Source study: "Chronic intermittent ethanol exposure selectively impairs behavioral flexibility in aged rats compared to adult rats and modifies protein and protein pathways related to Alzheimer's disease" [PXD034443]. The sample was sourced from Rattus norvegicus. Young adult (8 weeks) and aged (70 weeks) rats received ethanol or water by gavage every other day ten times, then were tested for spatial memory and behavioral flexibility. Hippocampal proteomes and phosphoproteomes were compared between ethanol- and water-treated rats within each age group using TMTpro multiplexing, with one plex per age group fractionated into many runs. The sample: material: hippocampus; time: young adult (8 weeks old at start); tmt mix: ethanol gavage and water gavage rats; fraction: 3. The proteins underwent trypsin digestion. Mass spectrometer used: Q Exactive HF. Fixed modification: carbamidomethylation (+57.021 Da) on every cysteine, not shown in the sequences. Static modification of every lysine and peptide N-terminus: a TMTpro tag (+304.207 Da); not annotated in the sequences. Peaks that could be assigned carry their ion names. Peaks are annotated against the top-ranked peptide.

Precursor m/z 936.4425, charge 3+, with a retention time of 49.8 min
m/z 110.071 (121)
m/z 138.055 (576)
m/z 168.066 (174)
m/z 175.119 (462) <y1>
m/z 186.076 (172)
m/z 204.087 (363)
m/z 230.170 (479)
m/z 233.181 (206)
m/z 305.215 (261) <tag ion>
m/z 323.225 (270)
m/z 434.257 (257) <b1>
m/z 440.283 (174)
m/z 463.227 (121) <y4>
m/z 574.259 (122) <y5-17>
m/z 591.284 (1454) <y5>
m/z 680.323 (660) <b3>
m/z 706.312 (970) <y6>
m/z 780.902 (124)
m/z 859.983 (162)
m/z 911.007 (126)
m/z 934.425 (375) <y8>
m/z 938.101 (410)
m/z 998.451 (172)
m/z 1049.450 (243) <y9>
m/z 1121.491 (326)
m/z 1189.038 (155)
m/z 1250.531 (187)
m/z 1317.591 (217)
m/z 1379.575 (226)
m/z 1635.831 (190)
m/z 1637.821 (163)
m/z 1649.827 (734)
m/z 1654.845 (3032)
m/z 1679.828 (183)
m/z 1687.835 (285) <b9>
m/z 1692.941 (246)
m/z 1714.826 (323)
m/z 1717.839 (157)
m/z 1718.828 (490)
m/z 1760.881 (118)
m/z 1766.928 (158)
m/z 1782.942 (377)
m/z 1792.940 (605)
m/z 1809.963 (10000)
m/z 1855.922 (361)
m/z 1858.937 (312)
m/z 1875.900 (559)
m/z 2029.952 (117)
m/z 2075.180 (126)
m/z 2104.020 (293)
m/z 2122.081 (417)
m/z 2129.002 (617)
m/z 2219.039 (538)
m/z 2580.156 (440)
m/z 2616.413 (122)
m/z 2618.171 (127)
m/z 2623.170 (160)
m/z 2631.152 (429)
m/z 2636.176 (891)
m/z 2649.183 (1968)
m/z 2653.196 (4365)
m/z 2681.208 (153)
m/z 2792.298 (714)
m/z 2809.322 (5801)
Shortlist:
  EMDTSEKEEADLDDQSSNR (prob. 90%)
Chemical formula: C100[13C]14H185N27[15N]4O48S | Calculated mass: 2806.3060 Da | Bond coverage: 9 of 18 | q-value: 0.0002 | Measured neutral mass: 2806.306 Da